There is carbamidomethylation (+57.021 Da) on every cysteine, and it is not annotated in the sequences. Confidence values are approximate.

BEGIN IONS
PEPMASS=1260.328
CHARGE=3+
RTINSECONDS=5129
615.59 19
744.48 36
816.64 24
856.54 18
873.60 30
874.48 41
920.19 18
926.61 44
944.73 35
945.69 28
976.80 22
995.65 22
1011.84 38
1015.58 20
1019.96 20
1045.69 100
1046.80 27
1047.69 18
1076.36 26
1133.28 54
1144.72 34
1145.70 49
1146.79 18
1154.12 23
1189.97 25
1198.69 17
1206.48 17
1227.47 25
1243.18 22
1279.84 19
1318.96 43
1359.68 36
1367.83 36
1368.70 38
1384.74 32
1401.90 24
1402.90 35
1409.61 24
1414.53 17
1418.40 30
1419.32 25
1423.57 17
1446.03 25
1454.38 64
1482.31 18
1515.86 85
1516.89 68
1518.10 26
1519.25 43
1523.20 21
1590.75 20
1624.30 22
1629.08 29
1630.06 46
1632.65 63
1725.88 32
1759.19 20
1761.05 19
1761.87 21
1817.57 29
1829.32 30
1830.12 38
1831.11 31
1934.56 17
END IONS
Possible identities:
1. LN(+0.98)GGAM(+15.99)RVPTPNVSLVDLVAELNQEVTAEEVNAALK [fair]
2. LNGGAM(+15.99)R(+0.98)VPTPNVSLVDLVAELNQEVTAEEVNAALK [speculative]
3. LNGGAM(+15.99)RVPTPN(+0.98)VSLVDLVAELNQEVTAEEVNAALK [speculative]
From protein: Glyceraldehyde-3-phosphate dehydrogenase 1 (gapA, P09124) | Position in protein: 227-262 | Taxon: Bacillus subtilis
Fragment ions, assuming the first:
m/z 615.59: y6
m/z 744.48: y7
m/z 873.60: y8
m/z 944.73: y9
m/z 1045.69: y10
m/z 1144.72: y11
m/z 1401.90: y13
m/z 1515.86: y14
m/z 1482.31: y28^2
m/z 926.61: b18^2
m/z 1011.84: b20^2
m/z 1076.36: b21^2
m/z 1189.97: b23^2
m/z 1367.83: b26^2
m/z 1418.40: b27^2
m/z 1632.65: b31^2
m/z 856.54: y8-NH3
m/z 1384.74: y13-NH3
m/z 1046.80: y10 13C
m/z 1516.89: y14 13C

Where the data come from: The sample was sourced from Bacillus subtilis subsp. subtilis str. 168. Experimental condition: strain: 168 trp+; material: cells (intracellular proteins); extract: Lys-C digest; method: LTQ Orbitrap Elite, CID. The experiment used CID for fragmentation. Fragment masses are of low resolution, good to about 0.5 m/z.